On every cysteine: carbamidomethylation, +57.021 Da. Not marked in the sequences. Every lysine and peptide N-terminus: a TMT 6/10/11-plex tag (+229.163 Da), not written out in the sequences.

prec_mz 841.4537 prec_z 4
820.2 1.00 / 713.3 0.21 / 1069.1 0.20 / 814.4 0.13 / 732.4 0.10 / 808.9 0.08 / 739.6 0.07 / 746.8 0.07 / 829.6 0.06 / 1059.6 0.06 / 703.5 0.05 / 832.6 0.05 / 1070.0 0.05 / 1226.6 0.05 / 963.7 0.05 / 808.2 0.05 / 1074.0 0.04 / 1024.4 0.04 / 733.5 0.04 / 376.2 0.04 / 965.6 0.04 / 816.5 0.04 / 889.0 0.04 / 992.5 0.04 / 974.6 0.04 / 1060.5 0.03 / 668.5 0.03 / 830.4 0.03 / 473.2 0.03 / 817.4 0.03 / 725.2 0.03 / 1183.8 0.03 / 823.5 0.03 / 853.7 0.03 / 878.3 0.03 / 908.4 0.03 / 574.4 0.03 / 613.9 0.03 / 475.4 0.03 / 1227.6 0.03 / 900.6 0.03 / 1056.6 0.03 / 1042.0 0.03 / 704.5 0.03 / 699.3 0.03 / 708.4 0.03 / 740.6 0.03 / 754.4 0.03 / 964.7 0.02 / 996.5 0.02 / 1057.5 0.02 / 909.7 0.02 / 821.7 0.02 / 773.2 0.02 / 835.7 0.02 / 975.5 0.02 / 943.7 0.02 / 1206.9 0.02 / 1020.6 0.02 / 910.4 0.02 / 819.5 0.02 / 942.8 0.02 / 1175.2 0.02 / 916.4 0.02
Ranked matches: {"VILLAVTGETPGGPNEHPATLDDHPEPK": "high, 99%"}
PTMs: only the fixed ones
Elemental formula: C144[13C]8H242N36[15N]2O47
Backbone bonds with an ion: 7 of 27
Protein's organism: Homo sapiens
Observed mass: 3361.786 Da
Order taken from the database: V1-L4, V6-T10, G12-H24, P25-E26
What each peak is: 713.3 [y18^3]; 1069.1 [y18^2]; 739.6 [b5]; 1226.6 [b10]; 376.2 [y1]; 668.5 [b4]; 473.2 [y2]; 1227.6 [b10 iso1]; 699.3 [y4]; 740.6 [b5 iso1]; 1020.6 [y17^2]

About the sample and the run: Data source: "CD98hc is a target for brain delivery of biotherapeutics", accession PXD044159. Sampled organism(s): Homo sapiens. The protease here was trypsin. Instrument = Orbitrap Fusion; fragmentation = CID. Fragment tolerance: 0.5 m/z.